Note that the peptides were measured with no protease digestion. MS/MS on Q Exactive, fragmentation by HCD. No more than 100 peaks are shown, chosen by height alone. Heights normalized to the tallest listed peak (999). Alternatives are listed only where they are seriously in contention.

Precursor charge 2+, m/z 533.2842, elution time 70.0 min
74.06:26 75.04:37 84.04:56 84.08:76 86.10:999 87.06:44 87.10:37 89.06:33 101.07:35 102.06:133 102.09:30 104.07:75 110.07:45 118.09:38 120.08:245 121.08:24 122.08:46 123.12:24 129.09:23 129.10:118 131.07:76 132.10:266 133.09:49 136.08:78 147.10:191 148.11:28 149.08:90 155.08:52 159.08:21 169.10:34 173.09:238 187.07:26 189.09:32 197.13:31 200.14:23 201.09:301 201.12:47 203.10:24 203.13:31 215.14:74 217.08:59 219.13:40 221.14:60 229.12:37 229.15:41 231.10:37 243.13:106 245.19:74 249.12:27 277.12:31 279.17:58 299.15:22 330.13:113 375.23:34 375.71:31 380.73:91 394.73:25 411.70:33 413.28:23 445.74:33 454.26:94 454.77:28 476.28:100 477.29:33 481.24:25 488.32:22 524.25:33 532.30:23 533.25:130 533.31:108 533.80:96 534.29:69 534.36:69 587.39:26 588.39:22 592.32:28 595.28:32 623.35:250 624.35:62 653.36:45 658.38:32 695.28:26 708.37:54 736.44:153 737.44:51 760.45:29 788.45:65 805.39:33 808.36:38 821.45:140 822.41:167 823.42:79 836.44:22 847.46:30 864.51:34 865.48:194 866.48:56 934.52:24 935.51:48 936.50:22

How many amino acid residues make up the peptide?
9 residues long.

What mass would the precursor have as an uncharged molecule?
M = (m/z − 1.00728) × 2 = 1064.554 Da.

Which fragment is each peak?
74.06 immonium T; 84.04 immonium E-H2O; 86.10 immonium L/I; 87.10 immonium L/I+i; 102.06 immonium E; 120.08 immonium F; 121.08 immonium F+i; 132.10 y1; 173.09 a2; 201.09 b2; 201.12 y2-H2O; 215.14 internal EL-CO; 219.13 y2; 243.13 internal EL; 249.12 internal FT; 330.13 b3; 375.23 y3; 476.28 y4; 477.29 y4+i; 623.35 y5; 624.35 y5+i; 736.44 y6; 737.44 y6+i; 865.48 y7; 866.48 y7+i

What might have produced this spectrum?
1) AEELFTRSL 99%

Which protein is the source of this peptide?
AMP deaminase 2 (AMPD2, Q01433), residues 73 to 81.

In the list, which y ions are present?
y1, y2, y3, y4, y5, y6 and y7.